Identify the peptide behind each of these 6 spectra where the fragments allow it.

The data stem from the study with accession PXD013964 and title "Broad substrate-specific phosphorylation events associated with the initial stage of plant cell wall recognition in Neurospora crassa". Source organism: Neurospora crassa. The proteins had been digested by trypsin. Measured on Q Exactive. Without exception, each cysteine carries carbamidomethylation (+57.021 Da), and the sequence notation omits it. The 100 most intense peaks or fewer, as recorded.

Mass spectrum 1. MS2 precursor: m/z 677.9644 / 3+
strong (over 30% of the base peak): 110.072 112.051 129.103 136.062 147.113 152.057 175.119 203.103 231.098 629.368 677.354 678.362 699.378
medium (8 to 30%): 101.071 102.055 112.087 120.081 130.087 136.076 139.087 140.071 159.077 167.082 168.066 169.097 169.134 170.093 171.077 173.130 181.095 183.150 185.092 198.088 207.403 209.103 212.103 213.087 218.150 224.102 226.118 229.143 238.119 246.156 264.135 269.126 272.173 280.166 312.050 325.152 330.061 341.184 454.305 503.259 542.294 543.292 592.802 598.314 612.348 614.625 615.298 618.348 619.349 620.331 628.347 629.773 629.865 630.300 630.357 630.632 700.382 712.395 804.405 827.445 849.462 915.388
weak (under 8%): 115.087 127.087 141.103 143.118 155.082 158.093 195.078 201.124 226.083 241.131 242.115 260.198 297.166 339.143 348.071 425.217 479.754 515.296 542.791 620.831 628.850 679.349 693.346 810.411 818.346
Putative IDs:
- TEETATSAHLT(+79.97)T(+79.97)PGGSLAK (confidence 0.40)
- TEETATS(+79.97)AHLTT(+79.97)PGGSLAK (confidence 0.15)
- TEETAT(+79.97)SAHLTT(+79.97)PGGSLAK (confidence 0.15)
- TEET(+79.97)ATSAHLTT(+79.97)PGGSLAK (confidence 0.10)
- anything else (confidence 0.20)
The site of the modification is ambiguous.
Ions assigned for the leading candidate:
  102.055 Imm-E
  110.072 Imm-H
  129.103 y1-H2O
  130.087 y1-NH3
  147.113 y1
  201.124 y2-NH3
  203.103 a2
  212.103 internal PGG
  213.087 b2-H2O
  218.150 y2
  229.143 y5-H2O++
  231.098 b2
  629.368 y7
  712.395 y8-H3PO4

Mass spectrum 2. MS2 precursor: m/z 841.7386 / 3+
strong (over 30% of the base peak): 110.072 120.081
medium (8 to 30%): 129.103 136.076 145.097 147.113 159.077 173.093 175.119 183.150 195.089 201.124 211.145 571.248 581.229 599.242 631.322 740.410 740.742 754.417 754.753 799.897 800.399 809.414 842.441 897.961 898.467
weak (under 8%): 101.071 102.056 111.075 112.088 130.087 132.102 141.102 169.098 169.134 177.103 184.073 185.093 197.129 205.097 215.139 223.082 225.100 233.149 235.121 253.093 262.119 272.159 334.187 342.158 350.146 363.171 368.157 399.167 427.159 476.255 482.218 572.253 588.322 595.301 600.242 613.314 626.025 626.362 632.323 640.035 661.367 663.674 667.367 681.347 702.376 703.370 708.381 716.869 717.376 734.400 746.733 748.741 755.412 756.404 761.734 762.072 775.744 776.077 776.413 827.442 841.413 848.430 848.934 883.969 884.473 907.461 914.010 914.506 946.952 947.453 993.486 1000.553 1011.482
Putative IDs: unidentified

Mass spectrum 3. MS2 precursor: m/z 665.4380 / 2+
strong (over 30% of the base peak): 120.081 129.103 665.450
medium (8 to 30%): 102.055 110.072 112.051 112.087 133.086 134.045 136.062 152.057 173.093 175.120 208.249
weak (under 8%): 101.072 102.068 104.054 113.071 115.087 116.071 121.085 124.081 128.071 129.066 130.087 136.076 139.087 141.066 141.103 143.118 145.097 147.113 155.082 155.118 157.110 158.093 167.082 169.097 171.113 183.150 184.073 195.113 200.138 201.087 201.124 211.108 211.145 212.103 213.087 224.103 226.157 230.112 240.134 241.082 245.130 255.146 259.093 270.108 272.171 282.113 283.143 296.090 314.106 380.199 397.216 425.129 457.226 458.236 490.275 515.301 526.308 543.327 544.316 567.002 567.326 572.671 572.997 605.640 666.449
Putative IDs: no reliable match

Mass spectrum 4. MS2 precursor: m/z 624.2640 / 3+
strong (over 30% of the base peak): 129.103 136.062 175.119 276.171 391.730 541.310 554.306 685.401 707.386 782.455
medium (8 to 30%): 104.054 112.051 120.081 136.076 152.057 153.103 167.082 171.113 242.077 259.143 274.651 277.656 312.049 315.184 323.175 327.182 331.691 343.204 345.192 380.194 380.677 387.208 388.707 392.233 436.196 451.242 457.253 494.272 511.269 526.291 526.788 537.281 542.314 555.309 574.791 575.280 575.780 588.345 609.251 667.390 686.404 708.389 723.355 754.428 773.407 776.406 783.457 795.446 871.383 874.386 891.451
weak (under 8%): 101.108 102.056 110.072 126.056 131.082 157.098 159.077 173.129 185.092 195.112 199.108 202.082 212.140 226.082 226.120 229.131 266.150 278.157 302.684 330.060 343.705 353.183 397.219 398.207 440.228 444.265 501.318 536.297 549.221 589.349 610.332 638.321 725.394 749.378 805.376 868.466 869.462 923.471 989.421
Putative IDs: not identified

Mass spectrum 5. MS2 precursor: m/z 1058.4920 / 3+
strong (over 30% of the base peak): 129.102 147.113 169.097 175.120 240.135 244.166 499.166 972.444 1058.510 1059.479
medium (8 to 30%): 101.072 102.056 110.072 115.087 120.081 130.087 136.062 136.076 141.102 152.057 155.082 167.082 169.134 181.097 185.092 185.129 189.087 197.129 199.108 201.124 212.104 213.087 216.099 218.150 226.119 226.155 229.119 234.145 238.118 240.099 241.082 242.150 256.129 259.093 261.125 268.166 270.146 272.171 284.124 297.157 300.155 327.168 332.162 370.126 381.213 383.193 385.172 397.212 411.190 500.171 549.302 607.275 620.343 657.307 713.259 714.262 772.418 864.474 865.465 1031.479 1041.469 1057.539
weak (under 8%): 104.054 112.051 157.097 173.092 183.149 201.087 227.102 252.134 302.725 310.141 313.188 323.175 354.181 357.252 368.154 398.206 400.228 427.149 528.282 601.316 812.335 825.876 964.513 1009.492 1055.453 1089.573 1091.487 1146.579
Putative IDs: not identified

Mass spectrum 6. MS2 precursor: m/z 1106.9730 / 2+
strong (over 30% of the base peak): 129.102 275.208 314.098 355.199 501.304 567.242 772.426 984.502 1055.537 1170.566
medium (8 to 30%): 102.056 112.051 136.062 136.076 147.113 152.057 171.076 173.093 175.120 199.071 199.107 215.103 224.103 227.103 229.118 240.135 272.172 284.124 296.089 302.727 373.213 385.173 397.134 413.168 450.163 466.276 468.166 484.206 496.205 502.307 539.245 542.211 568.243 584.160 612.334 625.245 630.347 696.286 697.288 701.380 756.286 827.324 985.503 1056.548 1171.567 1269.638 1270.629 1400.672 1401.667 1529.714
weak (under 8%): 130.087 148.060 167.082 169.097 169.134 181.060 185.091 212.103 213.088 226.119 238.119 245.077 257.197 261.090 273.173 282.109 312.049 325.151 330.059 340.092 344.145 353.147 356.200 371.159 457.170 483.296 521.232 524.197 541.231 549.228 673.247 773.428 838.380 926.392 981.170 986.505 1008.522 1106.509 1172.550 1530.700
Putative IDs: no reliable match